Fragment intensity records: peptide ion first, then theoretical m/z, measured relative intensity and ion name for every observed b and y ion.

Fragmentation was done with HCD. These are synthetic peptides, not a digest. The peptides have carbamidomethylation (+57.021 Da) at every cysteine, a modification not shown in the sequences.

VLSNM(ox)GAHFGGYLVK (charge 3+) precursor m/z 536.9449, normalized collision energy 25
147.113 30 = y1
213.160 140 = b2
246.181 10 = y2
524.782 10 = y10++
598.300 30 = y11++
636.372 20 = y6
655.322 60 = y12++
698.838 999 = y13++
755.380 200 = y14++
783.440 10 = y7
920.499 10 = y8

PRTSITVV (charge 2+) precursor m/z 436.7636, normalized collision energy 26
118.086 350 = y1
217.155 220 = y2
254.161 20 = b2
278.166 10 = b5++
318.202 20 = y3
328.690 160 = b6++
378.224 50 = b7++
442.241 40 = b4
555.325 230 = b5
656.373 999 = b6
755.441 599 = b7

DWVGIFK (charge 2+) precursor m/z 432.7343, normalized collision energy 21
147.113 50 = y1
294.181 120 = y2
302.114 609 = b2
375.221 30 = y6++
401.182 50 = b3
407.265 20 = y3
458.203 20 = b4
464.287 490 = y4
563.355 999 = y5
749.434 10 = y6

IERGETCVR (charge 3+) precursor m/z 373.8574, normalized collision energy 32
175.119 320 = y1
268.136 20 = y4++
274.187 150 = y2
399.235 10 = b3
434.218 210 = y3
439.219 310 = y7++
456.257 10 = b4
473.227 20 = b8++
503.740 999 = y8++
535.266 150 = y4
585.299 80 = b5
664.308 20 = y5
686.347 10 = b6
721.330 180 = y6

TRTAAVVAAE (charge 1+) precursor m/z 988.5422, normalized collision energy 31
258.156 310 = b2
501.278 446 = b5
600.346 419 = b6
699.415 675 = b7
770.452 607 = b8
841.489 999 = b9

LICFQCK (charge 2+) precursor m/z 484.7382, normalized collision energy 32
147.113 40 = y1
227.175 130 = b2
307.143 400 = y2
371.654 70 = y5++
387.206 30 = b3
428.196 20 = y6++
435.202 130 = y3
582.270 250 = y4
742.301 999 = y5
855.385 160 = y6